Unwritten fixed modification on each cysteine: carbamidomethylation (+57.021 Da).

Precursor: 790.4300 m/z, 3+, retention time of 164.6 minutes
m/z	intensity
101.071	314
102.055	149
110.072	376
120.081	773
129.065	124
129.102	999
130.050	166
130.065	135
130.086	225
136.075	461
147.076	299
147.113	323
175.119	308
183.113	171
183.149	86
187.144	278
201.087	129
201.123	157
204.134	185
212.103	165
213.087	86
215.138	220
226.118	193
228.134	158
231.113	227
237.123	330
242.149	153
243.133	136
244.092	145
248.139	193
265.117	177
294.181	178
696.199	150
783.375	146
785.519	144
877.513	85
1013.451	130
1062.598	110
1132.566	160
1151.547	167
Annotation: y1+ +K (147.113), y2+ +G (204.134), y7+ (785.519), y1-H2O+ (129.102), y1-NH3+ (130.086), b2-H2O+ (212.103), b2-NH3+ (213.087), a1+ (101.071), immonium E (102.055)
Best match: QTLENERGELAN[Deamidated]EVKVLLQGK 25% or QTLENERGELANEVKVLLQGK at M+1 15% or QTLEN[Deamidated]ERGELANEVKVLLQGK 15% or QTLENERGELANEVKVLLQ[Deamidated]GK 5%
Observed mass: 2368.268 Da

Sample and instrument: Sample organism: Homo sapiens. Cells stimulated with interleukin 1-beta, fractionated into cytoplasmic protein fraction, digested for bottom-up proteomics; data-dependent acquisition on a Q Exactive orbitrap, MaxQuant label-free quantification. Proteins were digested with trypsin. The spectra were recorded with HCD fragmentation.